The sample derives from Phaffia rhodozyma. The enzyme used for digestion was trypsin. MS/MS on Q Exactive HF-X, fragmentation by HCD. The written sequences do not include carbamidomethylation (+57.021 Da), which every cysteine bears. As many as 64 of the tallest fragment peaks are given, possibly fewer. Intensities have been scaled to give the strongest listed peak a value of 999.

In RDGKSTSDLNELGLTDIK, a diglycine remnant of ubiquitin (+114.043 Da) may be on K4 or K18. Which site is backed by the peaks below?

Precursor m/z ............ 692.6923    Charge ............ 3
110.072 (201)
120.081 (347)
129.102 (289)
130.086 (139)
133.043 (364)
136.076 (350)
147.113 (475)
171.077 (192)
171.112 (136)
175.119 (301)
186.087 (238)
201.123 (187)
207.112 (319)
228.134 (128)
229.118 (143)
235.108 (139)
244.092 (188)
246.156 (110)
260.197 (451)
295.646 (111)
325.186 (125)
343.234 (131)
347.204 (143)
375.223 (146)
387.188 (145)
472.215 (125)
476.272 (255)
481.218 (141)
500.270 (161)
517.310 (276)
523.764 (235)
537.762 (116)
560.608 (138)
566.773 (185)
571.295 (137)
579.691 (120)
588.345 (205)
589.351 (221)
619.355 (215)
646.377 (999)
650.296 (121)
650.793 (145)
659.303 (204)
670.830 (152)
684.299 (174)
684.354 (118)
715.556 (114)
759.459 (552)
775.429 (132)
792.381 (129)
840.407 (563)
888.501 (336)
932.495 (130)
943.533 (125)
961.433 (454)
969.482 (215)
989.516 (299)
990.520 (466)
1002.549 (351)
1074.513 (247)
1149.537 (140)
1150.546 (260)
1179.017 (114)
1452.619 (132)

The modification resides on K4; written in full, RDGK[+114.0429]STSDLNELGLTDIK. Looking at y1+ at 147.113, y6+ at 646.377 and y7+ at 759.459, the match is with K4, not with K18.

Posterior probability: 99%
What each peak is: y6+ at 646.377, y7+ at 759.459, y1+ at 147.113, b8+ at 961.433, y2+ at 260.197, y9+ at 1002.549, y8+ at 888.501, y1-H2O+ at 129.102, y4+ at 476.272, b9+ at 1074.513, y5+ at 589.351, b11++ at 659.303, y3+ at 375.223, internal-GLTD at 387.188, b11-NH3++ at 650.793, b8++ at 481.218, y1-NH3+ at 130.086, b4+ at 571.295, b14-NH3++ at 792.381, b8-H2O++ at 472.215, b11-H2O++ at 650.296, b9++ at 537.762
Likely also present: AYCGGTWAGITAR (2+), giving y1+ at 175.119, b2+ at 235.108, y2+ at 246.156, y3+ at 347.204, y5+ at 517.310, y6+ at 588.345, y9+ at 932.495, y10+ at 989.516